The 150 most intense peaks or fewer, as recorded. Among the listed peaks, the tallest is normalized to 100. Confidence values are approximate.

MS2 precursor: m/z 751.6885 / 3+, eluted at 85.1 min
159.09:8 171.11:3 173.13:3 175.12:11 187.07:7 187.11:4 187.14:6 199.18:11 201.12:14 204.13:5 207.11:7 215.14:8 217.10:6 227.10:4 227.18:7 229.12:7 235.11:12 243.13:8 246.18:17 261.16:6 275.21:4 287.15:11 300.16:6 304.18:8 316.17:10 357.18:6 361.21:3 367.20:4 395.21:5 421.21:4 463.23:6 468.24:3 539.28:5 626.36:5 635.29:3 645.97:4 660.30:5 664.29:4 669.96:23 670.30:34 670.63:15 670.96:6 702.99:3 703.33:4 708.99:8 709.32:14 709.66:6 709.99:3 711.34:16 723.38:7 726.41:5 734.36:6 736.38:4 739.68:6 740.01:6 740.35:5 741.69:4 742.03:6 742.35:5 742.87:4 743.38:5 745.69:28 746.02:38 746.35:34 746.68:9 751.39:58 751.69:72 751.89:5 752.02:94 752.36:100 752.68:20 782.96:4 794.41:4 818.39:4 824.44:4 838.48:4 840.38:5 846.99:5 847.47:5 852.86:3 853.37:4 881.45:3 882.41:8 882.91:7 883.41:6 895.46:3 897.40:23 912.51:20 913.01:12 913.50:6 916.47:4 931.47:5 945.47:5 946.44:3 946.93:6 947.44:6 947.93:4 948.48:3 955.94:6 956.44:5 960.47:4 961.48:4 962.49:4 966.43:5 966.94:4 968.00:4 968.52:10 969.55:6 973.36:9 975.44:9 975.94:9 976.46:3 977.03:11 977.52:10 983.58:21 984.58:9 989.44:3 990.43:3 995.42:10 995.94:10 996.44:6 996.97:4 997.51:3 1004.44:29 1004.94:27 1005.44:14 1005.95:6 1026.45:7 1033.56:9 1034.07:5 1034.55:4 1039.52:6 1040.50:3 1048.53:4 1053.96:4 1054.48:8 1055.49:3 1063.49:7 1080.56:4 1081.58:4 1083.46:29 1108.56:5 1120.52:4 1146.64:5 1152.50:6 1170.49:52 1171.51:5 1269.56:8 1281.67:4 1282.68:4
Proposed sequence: FRPFYLSQLEESVEEDVK and a calcium ion in place of two protons (+37.947 Da), position not fixed by the fragments
Confidence: 90%
Runners-up: none
From protein: Receptor-interacting serine/threonine-protein kinase 1 (RIPK1, Q13546)
Organism: Homo sapiens
Fragment matches: 246.18 is y2 | 361.21 is y3 | 853.37 is y14++ | 975.44 is y16++ | 304.18 is b2 | 824.44 is b6 | 1039.52 is b8 | 660.30 is b10++ | 882.41 is b14++ | 946.93 is b15++ | 1004.44 is b16++ | 1053.96 is b17++ | 966.43 is y16-H2O++ | 287.15 is b2-NH3 | 995.42 is b16-H2O++ | 995.94 is b16-NH3++ | 745.69 is prec-H2O+++ | 751.69 is prec+++ | 746.02 is prec-H2O+++ iso1 | 746.35 is prec-H2O+++ iso2 | 746.68 is prec-H2O+++ iso3 | 752.02 is prec+++ iso1 | 752.36 is prec+++ iso2 | 882.91 is b14++ iso1 | 883.41 is b14++ iso2 | 966.94 is y16-H2O++ iso1 | 975.94 is y16++ iso1 | 996.44 is b16-NH3++ iso1 | 1004.94 is b16++ iso1 | 1005.44 is b16++ iso2 | 1005.95 is b16++ iso3

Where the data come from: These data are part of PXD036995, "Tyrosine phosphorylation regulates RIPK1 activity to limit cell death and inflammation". Organism(s): Homo sapiens. For digestion, trypsin was used. Instrument = Orbitrap Fusion; fragmentation = HCD.